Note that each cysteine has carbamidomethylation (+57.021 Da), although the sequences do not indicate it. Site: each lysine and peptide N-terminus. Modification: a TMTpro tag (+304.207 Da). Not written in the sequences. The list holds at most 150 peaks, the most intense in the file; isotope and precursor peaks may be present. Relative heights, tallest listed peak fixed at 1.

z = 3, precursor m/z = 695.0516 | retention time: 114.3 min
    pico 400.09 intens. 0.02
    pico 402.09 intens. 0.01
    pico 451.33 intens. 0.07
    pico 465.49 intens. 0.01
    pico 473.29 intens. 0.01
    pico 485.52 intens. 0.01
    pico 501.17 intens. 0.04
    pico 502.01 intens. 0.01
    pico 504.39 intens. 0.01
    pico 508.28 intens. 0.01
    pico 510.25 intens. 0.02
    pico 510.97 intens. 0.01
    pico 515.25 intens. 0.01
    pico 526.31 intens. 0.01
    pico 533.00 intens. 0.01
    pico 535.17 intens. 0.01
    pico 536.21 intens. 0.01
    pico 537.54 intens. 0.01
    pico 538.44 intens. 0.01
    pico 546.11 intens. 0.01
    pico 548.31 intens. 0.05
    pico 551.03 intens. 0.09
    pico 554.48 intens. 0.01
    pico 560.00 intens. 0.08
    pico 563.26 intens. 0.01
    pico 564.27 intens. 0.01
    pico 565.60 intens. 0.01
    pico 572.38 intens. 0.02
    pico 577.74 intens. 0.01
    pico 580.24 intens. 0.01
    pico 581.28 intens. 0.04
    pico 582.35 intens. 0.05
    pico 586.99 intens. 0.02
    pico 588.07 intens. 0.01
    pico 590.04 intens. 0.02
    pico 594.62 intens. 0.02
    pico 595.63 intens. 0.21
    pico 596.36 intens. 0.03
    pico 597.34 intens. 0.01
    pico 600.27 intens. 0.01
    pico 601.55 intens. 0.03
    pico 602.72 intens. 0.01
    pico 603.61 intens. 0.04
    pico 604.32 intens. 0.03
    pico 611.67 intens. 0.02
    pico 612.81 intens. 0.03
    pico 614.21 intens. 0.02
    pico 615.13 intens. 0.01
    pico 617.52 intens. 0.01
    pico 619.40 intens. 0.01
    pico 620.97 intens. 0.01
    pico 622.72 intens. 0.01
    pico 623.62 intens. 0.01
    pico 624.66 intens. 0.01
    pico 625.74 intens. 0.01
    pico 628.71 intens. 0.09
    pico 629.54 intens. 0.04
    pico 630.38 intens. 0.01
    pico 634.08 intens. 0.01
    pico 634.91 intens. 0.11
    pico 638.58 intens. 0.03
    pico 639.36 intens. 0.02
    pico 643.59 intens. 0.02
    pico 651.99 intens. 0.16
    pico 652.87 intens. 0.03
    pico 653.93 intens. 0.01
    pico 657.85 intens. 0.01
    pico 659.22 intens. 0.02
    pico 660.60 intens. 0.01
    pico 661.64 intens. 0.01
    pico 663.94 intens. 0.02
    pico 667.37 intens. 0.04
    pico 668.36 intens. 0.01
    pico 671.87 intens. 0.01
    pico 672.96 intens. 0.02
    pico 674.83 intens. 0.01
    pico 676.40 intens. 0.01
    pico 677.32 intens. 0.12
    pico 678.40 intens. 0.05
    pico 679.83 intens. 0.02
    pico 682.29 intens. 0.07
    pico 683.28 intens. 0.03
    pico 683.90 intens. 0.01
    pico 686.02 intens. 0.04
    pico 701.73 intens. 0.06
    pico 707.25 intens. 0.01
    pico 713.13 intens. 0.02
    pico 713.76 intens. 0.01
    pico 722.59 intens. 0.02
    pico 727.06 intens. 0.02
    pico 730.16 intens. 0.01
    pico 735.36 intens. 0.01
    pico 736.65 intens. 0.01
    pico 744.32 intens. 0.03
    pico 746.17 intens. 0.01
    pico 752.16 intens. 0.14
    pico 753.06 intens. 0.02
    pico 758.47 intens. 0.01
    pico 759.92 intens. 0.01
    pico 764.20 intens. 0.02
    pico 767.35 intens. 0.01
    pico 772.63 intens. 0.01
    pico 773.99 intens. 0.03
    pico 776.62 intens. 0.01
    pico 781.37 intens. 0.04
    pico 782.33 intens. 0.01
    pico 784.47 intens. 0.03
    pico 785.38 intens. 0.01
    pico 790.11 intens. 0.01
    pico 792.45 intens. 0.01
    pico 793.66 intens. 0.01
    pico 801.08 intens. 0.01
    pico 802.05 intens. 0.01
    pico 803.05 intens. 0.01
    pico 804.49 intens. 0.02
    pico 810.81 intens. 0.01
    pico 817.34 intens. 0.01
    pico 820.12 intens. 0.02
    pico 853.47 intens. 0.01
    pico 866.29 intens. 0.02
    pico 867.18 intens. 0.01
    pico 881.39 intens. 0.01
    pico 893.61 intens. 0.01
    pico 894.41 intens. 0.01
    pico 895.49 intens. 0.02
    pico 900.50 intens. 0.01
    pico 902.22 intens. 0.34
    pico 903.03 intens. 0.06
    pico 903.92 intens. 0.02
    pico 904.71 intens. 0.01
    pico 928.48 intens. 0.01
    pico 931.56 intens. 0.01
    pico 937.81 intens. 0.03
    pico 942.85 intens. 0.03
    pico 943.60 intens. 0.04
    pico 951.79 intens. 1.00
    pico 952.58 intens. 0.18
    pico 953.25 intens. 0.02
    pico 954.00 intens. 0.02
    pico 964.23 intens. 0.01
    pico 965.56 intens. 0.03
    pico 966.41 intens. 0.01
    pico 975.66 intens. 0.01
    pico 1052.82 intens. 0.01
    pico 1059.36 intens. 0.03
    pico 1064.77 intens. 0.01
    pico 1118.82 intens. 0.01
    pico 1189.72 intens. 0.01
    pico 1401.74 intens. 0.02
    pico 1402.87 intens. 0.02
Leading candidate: WISLNTVALVTDNAVY (good, 90%)
Modifications: only the fixed ones | Formula: C90[13C]7H152N20[15N]2O28 | Calculated mass: 2082.1322 Da | Matched intensity: 44% | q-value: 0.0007
Fragment ions: b7^2+ (560.00), y5 (581.28), b8^2+ (595.63), b2 (604.32), b9^2+ (651.99), y6 (682.29), y6 iso1 (683.28), b11^2+ (752.16), y7 (781.37), y7 iso1 (782.33), b14^2+ (902.22), b15^2+ (951.79), y9 (965.56), y9 iso1 (966.41), b10 (1401.74)

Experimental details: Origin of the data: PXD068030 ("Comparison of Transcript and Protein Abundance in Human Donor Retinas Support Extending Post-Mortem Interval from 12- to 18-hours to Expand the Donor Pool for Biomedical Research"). Sample origin: Homo sapiens. Experimental condition: material: retina (macular punch inferior to fovea); mixed in multiplex: post-mortem interval 12 h and 18 h, 7 donors; fraction: high pH fraction 32% acetonitrile. Protease: trypsin. Fragmentation by CID; spectra measured on Orbitrap Eclipse. Fragments were measured at unit resolution, so match them within 0.5 m/z.